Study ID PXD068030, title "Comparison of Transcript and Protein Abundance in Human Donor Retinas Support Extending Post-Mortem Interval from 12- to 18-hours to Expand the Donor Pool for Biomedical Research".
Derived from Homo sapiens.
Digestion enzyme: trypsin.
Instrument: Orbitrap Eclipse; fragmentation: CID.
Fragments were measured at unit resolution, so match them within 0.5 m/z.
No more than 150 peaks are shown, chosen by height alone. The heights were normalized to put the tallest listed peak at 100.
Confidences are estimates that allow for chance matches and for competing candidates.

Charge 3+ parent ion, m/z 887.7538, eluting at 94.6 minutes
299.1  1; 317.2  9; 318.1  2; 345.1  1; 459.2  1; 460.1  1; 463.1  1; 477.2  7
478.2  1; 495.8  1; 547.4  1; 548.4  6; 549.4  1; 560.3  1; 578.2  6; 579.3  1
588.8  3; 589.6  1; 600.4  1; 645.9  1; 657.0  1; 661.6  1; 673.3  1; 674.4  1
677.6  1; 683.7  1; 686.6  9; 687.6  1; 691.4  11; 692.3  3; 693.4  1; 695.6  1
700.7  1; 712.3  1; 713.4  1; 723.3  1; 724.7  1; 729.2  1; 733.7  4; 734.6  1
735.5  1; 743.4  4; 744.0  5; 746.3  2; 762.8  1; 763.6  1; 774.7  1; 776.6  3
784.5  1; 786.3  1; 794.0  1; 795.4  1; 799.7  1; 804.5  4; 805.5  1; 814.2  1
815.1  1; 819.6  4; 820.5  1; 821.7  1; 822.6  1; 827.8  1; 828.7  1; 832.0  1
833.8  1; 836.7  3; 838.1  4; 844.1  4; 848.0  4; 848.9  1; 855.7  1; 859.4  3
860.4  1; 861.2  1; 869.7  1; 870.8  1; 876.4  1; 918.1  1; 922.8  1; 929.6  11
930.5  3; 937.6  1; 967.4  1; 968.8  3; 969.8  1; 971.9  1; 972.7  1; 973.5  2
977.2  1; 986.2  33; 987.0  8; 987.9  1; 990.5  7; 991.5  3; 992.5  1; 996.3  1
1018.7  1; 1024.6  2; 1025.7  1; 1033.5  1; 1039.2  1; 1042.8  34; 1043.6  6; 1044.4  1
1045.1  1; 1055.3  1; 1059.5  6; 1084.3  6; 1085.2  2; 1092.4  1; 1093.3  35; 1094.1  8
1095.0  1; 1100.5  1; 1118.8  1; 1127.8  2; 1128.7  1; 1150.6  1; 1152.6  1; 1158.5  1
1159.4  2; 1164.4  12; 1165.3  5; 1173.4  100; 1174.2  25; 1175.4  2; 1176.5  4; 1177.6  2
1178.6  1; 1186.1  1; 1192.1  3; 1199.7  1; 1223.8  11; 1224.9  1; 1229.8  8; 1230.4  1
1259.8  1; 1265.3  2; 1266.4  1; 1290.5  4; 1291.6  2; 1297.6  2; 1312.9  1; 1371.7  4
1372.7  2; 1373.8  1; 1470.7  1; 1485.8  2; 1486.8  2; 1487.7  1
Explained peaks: y3 (317.2); y4 (477.2); y4 13C (478.2); y5 (578.2); y5 13C (579.3); y12 2+ (686.6); y6 (691.4); y6 13C (692.3); y13 2+ (743.4); y7 (804.5); y7 13C (805.5); b10 2+ (819.6); y14 2+ (836.7); b11 2+ (848.0); b4 (859.4); b4 13C (860.4); b12 2+ (929.6); b13 2+ (986.2); b5 (990.5); b5 13C (991.5); b14 2+ (1042.8); b15 2+ (1093.3); b16-H2O 2+ (1164.4); b16 2+ (1173.4); b6 (1176.5); b6 13C (1177.6); b18 2+ (1265.3); b7 (1290.5); b7 13C (1291.6); y12 (1371.7); y12 13C (1372.7)
Possible identities:
#1 [+304.2071]-DYEFMWNPHLGYILTC[+57.0215]PSN (99%)
Modifications: a TMTpro tag on the N-terminus and carbamidomethylation on C16
Molecular formula: C116[13C]7H174N26[15N]2O34S2
Monoisotopic mass: 2660.2364 Da
Cleavages seen: 12 of 18
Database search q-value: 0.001
Species: Homo sapiens
Precursor neutral mass: 2660.240 Da
Cleavage: one end was not made by the enzyme